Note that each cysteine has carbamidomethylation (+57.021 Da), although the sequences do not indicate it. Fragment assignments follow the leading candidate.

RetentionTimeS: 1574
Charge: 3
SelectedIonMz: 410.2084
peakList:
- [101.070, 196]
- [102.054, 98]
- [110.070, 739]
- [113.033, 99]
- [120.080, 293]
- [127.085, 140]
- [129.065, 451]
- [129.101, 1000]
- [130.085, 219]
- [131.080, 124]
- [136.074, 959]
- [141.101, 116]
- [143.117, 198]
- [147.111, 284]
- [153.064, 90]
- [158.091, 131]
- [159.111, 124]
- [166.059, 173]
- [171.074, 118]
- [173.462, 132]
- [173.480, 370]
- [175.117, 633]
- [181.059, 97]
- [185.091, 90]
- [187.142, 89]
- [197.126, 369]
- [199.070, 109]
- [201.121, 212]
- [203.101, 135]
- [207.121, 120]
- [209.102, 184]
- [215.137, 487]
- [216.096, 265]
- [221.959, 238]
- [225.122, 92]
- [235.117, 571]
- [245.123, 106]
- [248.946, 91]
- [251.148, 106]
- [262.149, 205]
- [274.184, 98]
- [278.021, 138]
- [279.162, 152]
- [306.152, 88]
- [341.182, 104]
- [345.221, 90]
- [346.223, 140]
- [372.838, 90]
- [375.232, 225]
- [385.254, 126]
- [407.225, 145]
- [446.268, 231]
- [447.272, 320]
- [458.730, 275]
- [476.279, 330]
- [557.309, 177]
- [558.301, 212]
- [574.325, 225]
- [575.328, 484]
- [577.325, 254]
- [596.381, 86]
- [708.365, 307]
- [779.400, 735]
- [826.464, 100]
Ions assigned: imm(H) = 110.070 | y7+ = 779.400 | y1+ = 175.117 | y4+ = 476.279 | y6+ = 708.365 | y8++ = 458.730 | b2+ = 216.096 | y5+ = 577.325 | y3+ = 375.232 | y2+ = 262.149 | y1-NH3+ = 158.091 | b2-NH3+ = 199.070 | y2-NH3+ = 245.123 | PHA internal = 306.152
Hits:
1) TNPHAMTTISR: 0.99
Theoretical neutral mass: 1227.6030 Da; Intensity explained: 29%; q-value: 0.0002; Precursor neutral mass: 1227.603 Da; Residues the ladder does not order: T1-N2

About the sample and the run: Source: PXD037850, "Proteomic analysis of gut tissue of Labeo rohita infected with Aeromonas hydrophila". Sample species: Labeo rohita. The sample: material: intestine tissue; treatment: vehicle (PBS injection); time: 48 hours post infection. Proteolysis: trypsin. The peptide ions were fragmented by HCD; the mass spectrometer was Orbitrap Fusion.